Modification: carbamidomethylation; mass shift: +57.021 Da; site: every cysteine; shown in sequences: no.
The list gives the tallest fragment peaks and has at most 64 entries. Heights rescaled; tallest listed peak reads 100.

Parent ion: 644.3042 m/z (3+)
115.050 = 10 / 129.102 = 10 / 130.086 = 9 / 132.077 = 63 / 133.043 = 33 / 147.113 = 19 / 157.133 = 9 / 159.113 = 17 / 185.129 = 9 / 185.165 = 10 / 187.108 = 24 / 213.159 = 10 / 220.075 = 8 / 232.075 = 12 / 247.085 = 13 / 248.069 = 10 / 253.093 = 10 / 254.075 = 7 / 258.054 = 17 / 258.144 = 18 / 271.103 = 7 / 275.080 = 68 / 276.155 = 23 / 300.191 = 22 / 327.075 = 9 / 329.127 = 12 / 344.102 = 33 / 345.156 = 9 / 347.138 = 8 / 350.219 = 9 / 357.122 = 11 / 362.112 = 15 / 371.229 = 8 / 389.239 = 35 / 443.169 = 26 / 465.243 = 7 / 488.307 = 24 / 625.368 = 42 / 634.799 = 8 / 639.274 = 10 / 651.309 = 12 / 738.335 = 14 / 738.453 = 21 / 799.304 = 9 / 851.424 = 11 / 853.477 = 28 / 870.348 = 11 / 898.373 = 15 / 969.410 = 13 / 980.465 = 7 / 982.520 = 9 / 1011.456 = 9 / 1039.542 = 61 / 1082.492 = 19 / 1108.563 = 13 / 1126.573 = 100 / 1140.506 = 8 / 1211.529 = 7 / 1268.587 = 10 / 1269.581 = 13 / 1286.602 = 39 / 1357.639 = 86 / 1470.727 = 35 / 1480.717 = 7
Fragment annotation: 1126.573 (y10), 1357.639 (y12), 275.080 (b2), 1039.542 (y9), 625.368 (y5), 1286.602 (y11), 1470.727 (y13), 389.239 (y3), 133.043 (imm C(cam)), 344.102 (b3-H2O), 853.477 (y7), 443.169 (b4-H2O), 488.307 (y4), 187.108 (internal-SV), 276.155 (y2), 300.191 (internal-SVL), 738.453 (y6), 147.113 (y1), 258.144 (y2-H2O), 159.113 (internal-SV-CO), 258.054 (b2-NH3), 362.112 (b3), 1108.563 (y10-H2O), 247.085 (a2), 1269.581 (y11-NH3), 329.127 (internal-CSV-H2O), 232.075 (internal-AC), 213.159 (internal-VL), 185.165 (internal-VL-CO), 129.102 (y1-H2O), 1268.587 (y11-H2O), 248.069 (internal-CS), 345.156 (internal-LAC), 982.520 (y8), 185.129 (internal-LA), 157.133 (internal-LA-CO), 350.219 (internal-IHV), 130.086 (y1-NH3), 220.075 (internal-CS-CO), 634.799 (y11-H2O 2+), 347.138 (internal-CSV), 371.229 (y3-H2O), 465.243 (internal-DIHV)
Top hit: NCSVLACSGEDIHVIEK [almost certain, 99%]
Theoretical neutral mass: 1929.8924 Da
Measured neutral mass: 1929.891 Da
Residues whose order the peaks leave open: N1-C2

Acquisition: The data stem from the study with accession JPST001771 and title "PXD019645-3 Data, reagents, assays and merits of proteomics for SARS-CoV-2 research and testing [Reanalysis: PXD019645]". Conditions of this sample: material: cells. Enzyme: trypsin. The spectra were recorded on Orbitrap Fusion Lumos.